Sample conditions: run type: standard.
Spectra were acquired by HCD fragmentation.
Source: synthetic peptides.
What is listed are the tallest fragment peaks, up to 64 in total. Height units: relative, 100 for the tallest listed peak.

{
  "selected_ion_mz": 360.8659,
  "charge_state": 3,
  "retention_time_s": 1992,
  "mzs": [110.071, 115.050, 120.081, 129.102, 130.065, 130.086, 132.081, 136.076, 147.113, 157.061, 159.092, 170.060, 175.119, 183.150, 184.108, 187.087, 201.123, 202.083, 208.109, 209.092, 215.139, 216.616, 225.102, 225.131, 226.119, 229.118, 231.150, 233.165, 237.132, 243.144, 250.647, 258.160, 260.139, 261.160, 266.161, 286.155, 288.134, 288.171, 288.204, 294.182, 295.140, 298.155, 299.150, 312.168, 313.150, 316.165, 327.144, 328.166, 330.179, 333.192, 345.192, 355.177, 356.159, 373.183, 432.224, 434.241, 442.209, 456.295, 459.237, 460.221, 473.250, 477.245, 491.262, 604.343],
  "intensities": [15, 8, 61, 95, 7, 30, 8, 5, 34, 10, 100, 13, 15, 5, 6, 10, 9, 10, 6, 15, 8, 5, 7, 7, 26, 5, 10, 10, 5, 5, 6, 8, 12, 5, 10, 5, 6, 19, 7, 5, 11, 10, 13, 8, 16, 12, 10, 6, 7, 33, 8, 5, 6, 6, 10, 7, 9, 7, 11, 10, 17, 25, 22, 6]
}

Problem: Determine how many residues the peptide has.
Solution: 9 residues.

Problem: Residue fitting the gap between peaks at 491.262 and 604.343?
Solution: Between the peaks lies a gap of 113.081, matching leucine or isoleucine (L/I), for which the residue mass is 113.084.

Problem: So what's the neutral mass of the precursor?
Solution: The m/z less the proton mass (1.00728), all multiplied by 3, is 1079.576 Da.

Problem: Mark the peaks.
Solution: 147.11: y1 +K; 333.19: y2 +W; 434.24: y3 +T; 491.26: y4 +G; 604.34: y5 +L; 202.08: b2 +SN; 330.18: b3 +K; 477.25: b4 +F; 129.10: y1-H2O; 130.09: y1-NH3; 316.17: y2-NH3; 473.25: y4-H2O; 237.13: y4-H2O²⁺; 312.17: b3-H2O; 313.15: b3-NH3; 459.24: b4-H2O; 460.22: b4-NH3; 233.17: int FL-CO; 243.14: int NK; 260.14: int TW-CO; 261.16: int FL; 288.13: int TW; 120.08: immonium F; 159.09: immonium W

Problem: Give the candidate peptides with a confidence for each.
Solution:
- SNKFLGTWK (99%)

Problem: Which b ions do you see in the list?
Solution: b2, b3 and b4.

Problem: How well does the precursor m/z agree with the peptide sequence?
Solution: Taking 360.8661 as the calculated m/z, the error equals -0.5 ppm.

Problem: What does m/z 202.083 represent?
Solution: The signal at m/z 202.083 corresponds to b2, namely the first 2 residues (SN), charge 1+.